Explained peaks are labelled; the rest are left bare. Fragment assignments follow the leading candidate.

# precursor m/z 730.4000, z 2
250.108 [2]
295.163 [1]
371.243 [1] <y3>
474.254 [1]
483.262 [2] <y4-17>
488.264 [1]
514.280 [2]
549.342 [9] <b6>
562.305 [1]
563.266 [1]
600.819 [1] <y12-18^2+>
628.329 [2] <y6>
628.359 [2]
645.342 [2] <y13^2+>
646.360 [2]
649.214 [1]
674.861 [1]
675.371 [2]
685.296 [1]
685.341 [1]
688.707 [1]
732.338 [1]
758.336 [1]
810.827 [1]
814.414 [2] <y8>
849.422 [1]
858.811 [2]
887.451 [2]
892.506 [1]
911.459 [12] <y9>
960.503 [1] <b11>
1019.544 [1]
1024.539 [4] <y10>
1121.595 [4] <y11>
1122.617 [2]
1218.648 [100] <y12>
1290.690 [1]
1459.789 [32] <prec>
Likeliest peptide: LGAPPLPADAGEPVR, 0.99
Modifications: none; Elemental formula: C65H106N18O20; Error: +1.6 ppm; Bonds covered: 9 of 14; Species: Caulobacter vibrioides; Order not fixed by the main ion series: L1-G2, A8-D9, A10-G11, P13-R15

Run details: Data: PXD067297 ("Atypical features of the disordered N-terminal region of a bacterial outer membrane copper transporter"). The sample was obtained from Caulobacter vibrioides NA1000. Digestion of the proteins employed trypsin. Measurements were performed with timsTOF Pro as the instrument.